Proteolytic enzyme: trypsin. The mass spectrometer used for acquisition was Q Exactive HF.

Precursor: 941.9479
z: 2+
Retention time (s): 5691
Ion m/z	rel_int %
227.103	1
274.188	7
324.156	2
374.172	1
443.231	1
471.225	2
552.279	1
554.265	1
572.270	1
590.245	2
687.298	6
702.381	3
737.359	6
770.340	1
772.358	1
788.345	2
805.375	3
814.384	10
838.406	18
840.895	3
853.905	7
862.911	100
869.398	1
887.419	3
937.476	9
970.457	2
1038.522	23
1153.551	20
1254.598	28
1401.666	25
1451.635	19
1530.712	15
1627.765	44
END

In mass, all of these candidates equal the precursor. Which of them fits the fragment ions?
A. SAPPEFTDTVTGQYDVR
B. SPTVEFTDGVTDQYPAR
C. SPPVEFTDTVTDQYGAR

A

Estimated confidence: firm, 99%
Peak annotations:
  227.103 PE internal
  274.188 y2
  324.156 PPE internal
  374.172 PEF internal
  471.225 PPEF internal
  552.279 y4
  572.270 PPEFT internal
  590.245 PEFTD internal
  687.298 PPEFTD internal
  737.359 y6
  805.375 y14-H2O++
  814.384 y14++
  838.406 y7
  853.905 y15-H2O++
  862.911 y15++
  937.476 y8
  1038.522 y9
  1153.551 y10
  1254.598 y11
  1401.666 y12
  1530.712 y13
  1627.765 y14